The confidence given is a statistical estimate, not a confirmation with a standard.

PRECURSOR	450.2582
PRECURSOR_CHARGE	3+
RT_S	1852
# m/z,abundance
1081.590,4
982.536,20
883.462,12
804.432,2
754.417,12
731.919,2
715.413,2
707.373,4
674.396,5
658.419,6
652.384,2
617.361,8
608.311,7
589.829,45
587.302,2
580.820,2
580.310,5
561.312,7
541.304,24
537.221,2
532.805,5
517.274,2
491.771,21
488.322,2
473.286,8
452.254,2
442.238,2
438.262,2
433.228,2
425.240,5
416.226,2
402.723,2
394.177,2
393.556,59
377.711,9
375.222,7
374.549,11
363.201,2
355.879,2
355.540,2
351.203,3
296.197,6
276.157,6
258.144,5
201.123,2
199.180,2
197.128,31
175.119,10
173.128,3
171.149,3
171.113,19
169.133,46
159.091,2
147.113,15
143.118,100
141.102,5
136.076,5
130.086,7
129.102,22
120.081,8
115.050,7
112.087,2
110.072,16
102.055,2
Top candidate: GIPVVEHK(+114.04)VEK [99%]
Modified residues: a diglycine remnant of ubiquitin on K8
Mass error: +1.3 ppm
Matched intensity: 80%
Bonds covered: 9 of 10
Assigned peaks:
102.055 immonium E
110.072 immonium H
129.102 y1-H2O+
130.086 y1-NH3+
143.118 a2+
147.113 y1+
169.133 PV-CO internal
171.113 b2+
197.128 PV internal
258.144 y2-H2O+
276.157 y2+
296.197 PVV internal
375.222 y3+
377.711 y5++
393.556 y9+++
425.240 PVVE internal
433.228 y6-H2O++
442.238 y6++
491.771 y7++
541.304 y8++
580.820 y9-H2O++
589.829 y9++
608.311 VEHK(+114.04) internal
617.361 y4+
754.417 y5+
804.432 PVVEHK(+114.04) internal
883.462 y6+
982.536 y7+
1081.590 y8+

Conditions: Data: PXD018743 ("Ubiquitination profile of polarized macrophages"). Sample organism: Mus musculus. Sample conditions: material: macrophages; treatment: vehicle (PBS); extract: K-ε-GG ubiquitin remnant peptide enrichment. Proteins were subjected to digestion with trypsin. Instrument used: Q Exactive. Fragmentation used: HCD.